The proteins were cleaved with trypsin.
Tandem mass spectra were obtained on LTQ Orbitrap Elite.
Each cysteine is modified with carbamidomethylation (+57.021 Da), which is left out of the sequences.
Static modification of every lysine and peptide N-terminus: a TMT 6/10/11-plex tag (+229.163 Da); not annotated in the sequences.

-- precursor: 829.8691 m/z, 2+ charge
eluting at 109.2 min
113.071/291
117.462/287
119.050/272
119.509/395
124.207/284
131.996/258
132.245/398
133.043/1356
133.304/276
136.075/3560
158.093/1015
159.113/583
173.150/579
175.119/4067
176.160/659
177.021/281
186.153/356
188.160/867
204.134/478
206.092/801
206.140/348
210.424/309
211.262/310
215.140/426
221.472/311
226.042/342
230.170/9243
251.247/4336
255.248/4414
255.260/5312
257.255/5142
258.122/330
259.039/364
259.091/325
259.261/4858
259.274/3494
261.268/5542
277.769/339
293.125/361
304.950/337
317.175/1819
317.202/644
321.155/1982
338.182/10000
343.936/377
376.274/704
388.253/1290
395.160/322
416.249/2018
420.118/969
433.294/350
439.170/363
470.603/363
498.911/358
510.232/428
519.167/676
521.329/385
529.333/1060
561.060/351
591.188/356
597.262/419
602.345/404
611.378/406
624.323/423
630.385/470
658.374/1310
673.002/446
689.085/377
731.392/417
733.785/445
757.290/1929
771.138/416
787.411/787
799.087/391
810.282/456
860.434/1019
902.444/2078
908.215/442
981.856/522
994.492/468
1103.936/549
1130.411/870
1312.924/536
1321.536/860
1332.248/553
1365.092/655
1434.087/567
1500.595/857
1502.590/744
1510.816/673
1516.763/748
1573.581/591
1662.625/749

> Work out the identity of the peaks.
175.119: y1 +R | 338.182: y2 +Y | 510.232: y4 +GD | 597.262: y5 +S | 757.290: y6 +C | 1130.411: y9 +EED | 416.249: b1 +W | 529.333: b2 +I | 658.374: b3 +E | 787.411: b4 +E | 902.444: b5 +D | 158.093: y1-NH3 | 321.155: y2-NH3 | 388.253: a1 | 630.385: a3 | 420.118: DCSG internal | 133.043: Imm-C(cam) | 136.075: Imm-Y | 230.170: whole tag

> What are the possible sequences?
- WIEEDCSGDYR | 0.99

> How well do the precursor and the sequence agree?
The m/z should be 829.8695 in theory, so the error is -0.5 ppm.

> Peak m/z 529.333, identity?
m/z 529.333 is b2: the first 2 residues (WI), charge 1+.